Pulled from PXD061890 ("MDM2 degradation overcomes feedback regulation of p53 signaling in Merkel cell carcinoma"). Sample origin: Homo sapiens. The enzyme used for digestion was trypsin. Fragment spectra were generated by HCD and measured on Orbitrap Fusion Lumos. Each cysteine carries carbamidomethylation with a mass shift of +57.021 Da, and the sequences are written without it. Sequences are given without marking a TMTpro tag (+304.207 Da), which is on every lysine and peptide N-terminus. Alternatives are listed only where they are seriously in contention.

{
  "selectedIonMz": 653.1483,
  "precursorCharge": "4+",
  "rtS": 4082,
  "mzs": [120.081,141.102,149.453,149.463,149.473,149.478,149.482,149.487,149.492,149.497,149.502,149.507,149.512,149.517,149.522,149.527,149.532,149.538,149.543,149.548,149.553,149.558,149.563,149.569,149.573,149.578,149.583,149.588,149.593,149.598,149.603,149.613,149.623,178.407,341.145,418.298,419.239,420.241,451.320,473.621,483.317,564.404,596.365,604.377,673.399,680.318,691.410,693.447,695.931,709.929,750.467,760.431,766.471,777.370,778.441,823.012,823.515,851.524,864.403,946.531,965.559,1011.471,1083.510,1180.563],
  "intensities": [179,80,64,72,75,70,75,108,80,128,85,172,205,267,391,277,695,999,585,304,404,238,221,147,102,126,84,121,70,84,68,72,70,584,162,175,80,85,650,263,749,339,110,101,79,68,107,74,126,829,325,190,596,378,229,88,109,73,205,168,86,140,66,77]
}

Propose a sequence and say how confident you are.
DIKPENLLLGSAGELK
Confidence in the match: very strong, 99%
Next best: -

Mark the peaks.
451.320: y1; 564.404: y2; 693.447: y3; 750.467: y4; 965.559: y7; 420.241: b1; 483.317: b3++; 596.365: b5++; 709.929: b7++; 766.471: b8++; 823.012: b9++; 851.524: b10++; 341.145: PEN internal; 823.515: b9++ isotope

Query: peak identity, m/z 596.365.
The ion at m/z 596.365 is b5++, corresponding to the first 5 residues (DIKPE), charge 2+.

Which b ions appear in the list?
b1, b3, b5, b7, b8, b9 and b10.

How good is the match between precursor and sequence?
+0.7 ppm, based on a calculated m/z of 653.1478.